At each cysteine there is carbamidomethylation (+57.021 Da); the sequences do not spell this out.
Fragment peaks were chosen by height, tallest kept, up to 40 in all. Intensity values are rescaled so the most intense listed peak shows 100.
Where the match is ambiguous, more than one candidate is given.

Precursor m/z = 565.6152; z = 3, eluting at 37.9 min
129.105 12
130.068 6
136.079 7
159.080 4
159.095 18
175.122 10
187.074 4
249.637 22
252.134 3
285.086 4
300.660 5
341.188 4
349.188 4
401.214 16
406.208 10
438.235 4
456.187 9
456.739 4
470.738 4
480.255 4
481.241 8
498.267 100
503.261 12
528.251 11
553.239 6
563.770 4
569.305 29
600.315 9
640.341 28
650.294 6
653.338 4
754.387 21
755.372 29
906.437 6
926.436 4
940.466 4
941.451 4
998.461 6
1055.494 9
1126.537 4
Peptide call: KYGGPPPGWDAAPPER
Match confidence: high, 99%
Alternative assignments: n/a
PTMs: none; Molecular formula: C78H111N21O22; Calculated monoisotopic mass: 1693.8213 Da; Matched intensity: 80%; Protein: APOBEC1 complementation factor (A1CF, Q9NQ94); Precursor neutral mass: 1693.824 Da; Order taken from the database: K1-G3, P14-R16
Identified fragments: 498.267 (y(4)+) | 755.372 (y(7)+) | 569.305 (y(5)+) | 640.341 (y(6)+) | 249.637 (y(4)++) | 754.387 (b(8)+) | 401.214 (y(3)+) | 503.261 (b(5)+) | 528.251 (b(10)++) | 406.208 (b(4)+) | 456.187 (int. PGWD) | 600.315 (b(6)+) | 1055.494 (b(10)+) | 481.241 (y(4)-NH3+) | 553.239 (int. PPGWD) | 998.461 (y(9)+) | 650.294 (int. PPPGWD) | 300.660 (b(6)++) | 940.466 (b(9)+) | 563.770 (b(11)++) | 480.255 (y(4)-H2O+) | 941.451 (y(8)+) | 349.188 (b(3)+) | 470.738 (b(9)++) | 1126.537 (b(11)+) | 252.134 (b(5)++)

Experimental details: Sample species: Homo sapiens. The protein sample was treated with trypsin for digestion. Frag. method: HCD.